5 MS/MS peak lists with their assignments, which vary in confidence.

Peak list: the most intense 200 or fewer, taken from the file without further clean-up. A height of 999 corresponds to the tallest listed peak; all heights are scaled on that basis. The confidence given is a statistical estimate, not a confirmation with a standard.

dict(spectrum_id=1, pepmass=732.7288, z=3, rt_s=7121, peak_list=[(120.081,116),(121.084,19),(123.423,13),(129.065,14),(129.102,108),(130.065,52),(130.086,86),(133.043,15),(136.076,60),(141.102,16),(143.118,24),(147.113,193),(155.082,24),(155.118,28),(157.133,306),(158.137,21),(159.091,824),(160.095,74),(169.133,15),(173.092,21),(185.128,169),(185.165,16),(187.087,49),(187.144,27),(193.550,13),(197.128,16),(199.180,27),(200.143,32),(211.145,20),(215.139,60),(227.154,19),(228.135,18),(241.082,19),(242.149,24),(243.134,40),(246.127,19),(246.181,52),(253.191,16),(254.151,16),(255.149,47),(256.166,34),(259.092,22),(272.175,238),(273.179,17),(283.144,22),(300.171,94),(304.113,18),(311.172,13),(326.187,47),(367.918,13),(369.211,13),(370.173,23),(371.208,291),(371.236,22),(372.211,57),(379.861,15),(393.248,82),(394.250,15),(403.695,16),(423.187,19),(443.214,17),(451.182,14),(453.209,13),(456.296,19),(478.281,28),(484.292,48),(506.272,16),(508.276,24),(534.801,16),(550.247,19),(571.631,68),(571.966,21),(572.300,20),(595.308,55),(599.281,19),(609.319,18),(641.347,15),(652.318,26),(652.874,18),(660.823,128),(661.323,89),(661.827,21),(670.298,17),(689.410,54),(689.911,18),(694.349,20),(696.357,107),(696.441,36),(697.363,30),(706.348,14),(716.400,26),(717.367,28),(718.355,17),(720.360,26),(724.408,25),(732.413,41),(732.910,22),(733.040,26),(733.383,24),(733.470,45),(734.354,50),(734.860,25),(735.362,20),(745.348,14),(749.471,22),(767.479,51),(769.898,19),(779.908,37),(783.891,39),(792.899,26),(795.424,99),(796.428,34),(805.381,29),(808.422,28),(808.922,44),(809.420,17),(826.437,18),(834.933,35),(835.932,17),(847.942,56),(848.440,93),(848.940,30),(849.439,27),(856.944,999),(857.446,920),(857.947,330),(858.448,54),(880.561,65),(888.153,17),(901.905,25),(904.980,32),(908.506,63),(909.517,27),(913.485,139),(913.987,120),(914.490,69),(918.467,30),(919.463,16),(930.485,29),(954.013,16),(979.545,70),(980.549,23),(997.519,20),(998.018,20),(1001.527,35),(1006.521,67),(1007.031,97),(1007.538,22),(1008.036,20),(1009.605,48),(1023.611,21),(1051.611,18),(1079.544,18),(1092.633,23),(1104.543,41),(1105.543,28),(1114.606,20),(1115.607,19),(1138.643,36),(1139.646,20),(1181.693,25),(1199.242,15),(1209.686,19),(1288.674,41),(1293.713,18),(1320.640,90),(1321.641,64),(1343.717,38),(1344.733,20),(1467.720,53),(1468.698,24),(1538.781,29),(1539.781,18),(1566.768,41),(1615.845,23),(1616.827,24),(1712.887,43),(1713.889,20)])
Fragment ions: -
Assignment: no peptide assigned

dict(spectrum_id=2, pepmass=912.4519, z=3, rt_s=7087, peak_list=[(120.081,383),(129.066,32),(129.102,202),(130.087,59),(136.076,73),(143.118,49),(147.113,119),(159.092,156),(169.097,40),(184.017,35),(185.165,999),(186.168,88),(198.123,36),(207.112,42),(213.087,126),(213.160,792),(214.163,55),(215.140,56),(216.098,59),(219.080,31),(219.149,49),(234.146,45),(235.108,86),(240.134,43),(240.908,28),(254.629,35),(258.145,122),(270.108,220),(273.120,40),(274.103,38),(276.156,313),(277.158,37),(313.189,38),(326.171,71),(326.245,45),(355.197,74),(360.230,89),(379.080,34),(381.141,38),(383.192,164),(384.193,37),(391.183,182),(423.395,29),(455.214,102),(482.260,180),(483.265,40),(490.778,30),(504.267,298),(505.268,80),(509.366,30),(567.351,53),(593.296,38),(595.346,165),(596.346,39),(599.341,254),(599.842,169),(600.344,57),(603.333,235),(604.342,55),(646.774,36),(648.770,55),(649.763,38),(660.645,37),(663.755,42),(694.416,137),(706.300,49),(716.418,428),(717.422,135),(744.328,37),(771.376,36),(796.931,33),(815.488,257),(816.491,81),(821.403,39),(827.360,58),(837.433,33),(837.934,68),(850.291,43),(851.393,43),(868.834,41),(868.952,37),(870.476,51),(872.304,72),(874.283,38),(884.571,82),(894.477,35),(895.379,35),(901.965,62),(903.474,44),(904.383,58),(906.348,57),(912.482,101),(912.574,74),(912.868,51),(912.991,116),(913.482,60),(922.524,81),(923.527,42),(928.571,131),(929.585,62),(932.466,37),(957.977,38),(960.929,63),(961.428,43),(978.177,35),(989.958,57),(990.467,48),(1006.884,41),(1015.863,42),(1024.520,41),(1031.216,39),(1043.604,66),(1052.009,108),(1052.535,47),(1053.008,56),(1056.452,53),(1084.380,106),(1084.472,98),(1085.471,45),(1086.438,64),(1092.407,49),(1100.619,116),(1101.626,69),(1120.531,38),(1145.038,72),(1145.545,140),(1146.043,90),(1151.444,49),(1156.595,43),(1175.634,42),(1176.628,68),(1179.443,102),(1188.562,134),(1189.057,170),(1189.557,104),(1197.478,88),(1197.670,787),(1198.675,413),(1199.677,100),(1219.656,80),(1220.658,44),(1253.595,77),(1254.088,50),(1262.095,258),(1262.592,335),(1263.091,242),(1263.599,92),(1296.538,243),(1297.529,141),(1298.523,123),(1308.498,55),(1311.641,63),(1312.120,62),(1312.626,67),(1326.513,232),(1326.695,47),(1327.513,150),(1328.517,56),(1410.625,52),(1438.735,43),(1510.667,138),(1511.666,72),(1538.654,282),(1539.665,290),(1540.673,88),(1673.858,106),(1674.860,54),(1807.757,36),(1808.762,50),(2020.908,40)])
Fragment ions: 147.113: y1 +K; 276.156: y2 +E; 391.183: y3 +D; 504.267: y4 +L; 603.333: y5 +V; 716.418: y6 +L; 815.488: y7 +V; 928.571: y8 +L; 1043.604: y9 +D; 1100.619: y10 +G; 1197.670: y11 +P; 599.341: y11(2+); 1673.858: y15; 837.433: y15(2+); 901.965: y16(2+) +E; 1052.009: y19(2+) +GDQ; 1145.038: y21(2+) +GE; 1188.562: y22(2+) +S; 1262.095: y23(2+) +F; 213.160: b2 +IV; 360.230: b3 +F; 1296.538: b12; 1538.654: b14 +LE; 1807.757: b17 +PGD; 129.102: y1-H2O; 130.087: y1-NH3; 258.145: y2-H2O; 185.165: a2; 1510.667: a14; 207.112: internal FS-CO; 235.108: internal FS; 270.108: internal PGD; 274.103: internal SGE; 326.245: internal LVL; 383.192: internal PGDL; 482.260: internal PGDLV; 595.346: internal PGDLVL; 120.081: F immonium; 186.168: a2 iso1; 214.163: b2 iso1; 277.158: y2 iso1; 384.193: internal PGDL iso1; 483.265: internal PGDLV iso1; 505.268: y4 iso1; 596.346: internal PGDLVL iso1; 599.842: y11(2+) iso1; 600.344: y11(2+) iso2; 604.342: y5 iso1; 717.422: y6 iso1; 816.491: y7 iso1; 1101.626: y10 iso1; 1145.545: y21(2+) iso1; 1146.043: y21(2+) iso2; 1189.057: y22(2+) iso1; 1189.557: y22(2+) iso2; 1198.675: y11 iso1; 1199.677: y11 iso2; 1262.592: y23(2+) iso1; 1263.091: y23(2+) iso2; 1263.599: y23(2+) iso3; 1511.666: a14 iso1; 1539.665: b14 iso1; 1540.673: b14 iso2; 1674.860: y15 iso1; 1808.762: b17 iso1
Assignment: IVFSGEGDQEPDLEPGDLVLVLDEK with a sodium ion in place of a proton (+21.982 Da); the site is not settled
ID confidence: 90%

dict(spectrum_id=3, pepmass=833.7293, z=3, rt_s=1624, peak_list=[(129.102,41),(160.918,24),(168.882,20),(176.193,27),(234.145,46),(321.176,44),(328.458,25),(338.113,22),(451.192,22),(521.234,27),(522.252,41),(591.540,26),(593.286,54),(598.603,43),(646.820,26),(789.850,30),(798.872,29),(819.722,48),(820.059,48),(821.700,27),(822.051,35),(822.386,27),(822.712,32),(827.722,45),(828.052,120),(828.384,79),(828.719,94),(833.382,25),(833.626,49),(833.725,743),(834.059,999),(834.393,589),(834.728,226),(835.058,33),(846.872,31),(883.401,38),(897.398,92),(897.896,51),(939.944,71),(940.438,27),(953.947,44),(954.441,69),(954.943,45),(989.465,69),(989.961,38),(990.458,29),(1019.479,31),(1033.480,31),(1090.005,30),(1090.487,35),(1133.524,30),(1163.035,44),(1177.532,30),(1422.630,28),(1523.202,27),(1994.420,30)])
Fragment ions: -
Assignment: no reliable match

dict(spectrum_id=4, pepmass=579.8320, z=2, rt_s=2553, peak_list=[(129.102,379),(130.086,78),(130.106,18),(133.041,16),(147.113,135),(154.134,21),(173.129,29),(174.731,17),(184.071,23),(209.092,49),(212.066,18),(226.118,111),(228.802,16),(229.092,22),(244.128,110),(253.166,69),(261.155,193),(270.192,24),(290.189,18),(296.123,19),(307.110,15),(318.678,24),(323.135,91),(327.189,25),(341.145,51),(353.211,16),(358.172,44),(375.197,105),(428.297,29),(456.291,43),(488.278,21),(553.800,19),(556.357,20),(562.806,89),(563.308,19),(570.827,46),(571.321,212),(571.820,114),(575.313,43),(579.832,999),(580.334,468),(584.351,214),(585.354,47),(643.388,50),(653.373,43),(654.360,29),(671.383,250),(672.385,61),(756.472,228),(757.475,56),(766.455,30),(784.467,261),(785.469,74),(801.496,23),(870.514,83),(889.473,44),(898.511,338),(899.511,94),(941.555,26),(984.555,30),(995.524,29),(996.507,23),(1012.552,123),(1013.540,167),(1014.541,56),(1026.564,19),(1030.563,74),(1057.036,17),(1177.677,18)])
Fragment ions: 147.113: y1 +K; 261.155: y2 +N; 375.197: y3 +N; 488.278: y4 +L; 575.313: y5 +S; 889.473: y8 +SVQ; 270.192: b2 +LR; 456.291: b4 +SV; 584.351: b5 +Q; 671.383: b6 +S; 784.467: b7 +L; 898.511: b8 +N; 1012.552: b9 +N; 129.102: y1-H2O; 130.086: y1-NH3; 244.128: y2-NH3; 358.172: y3-NH3; 253.166: b2-NH3; 653.373: b6-H2O; 654.360: b6-NH3; 327.189: b6-H2O(2+); 766.455: b7-H2O; 995.524: b9-NH3; 428.297: a4; 556.357: a5; 643.388: a6; 756.472: a7; 870.514: a8; 984.555: a9; 570.827: p-H2O(2+); 571.321: p-NH3(2+); 579.832: p(2+); 229.092: internal NN; 130.106: y1-H2O iso1; 571.820: p-NH3(2+) iso1; 580.334: p(2+) iso1; 585.354: b5 iso1; 672.385: b6 iso1; 757.475: a7 iso1; 785.469: b7 iso1; 899.511: b8 iso1
Assignment: LRSVQSLNNK
ID confidence: 99%

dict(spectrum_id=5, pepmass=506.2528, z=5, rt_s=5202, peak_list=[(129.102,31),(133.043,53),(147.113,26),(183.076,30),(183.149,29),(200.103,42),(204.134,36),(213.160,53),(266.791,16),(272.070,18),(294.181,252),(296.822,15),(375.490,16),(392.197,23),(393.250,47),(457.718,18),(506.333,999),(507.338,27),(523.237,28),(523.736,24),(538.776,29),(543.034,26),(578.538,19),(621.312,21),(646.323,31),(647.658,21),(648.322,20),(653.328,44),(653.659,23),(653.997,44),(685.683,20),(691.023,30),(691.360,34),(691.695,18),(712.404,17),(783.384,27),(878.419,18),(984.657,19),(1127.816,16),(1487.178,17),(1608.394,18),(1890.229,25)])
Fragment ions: 147.113: y1 +K; 204.134: y2 +G; 646.323: y6; 783.384: y7 +H; 392.197: y7(2+); 457.718: y8(2+) +M; 523.237: y9(2+) +M; 653.328: y17(3+); 691.023: y18(3+) +I; 200.103: b2 +AQ; 129.102: y1-H2O; 183.076: b2-NH3; 133.043: C(cam) immonium; 523.736: y9(2+) iso1; 653.659: y17(3+) iso1; 653.997: y17(3+) iso2; 691.360: y18(3+) iso1; 691.695: y18(3+) iso2
Assignment: AQC(+57.02)PIVERLTNSLMMHGRNN(+0.98)GK
ID confidence: 85%

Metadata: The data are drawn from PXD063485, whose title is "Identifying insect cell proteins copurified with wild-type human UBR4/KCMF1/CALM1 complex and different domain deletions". Organism of origin: Trichoplusia ni. Recorded for this sample: strain: High Five cells; material: purified recombinant human UBR4/KCMF1/CALM1 complex with copurified insect proteins; extract: HisTrap affinity and size-exclusion purification. Digestion was done with trypsin. Measured on Orbitrap Exploris 480 (HCD).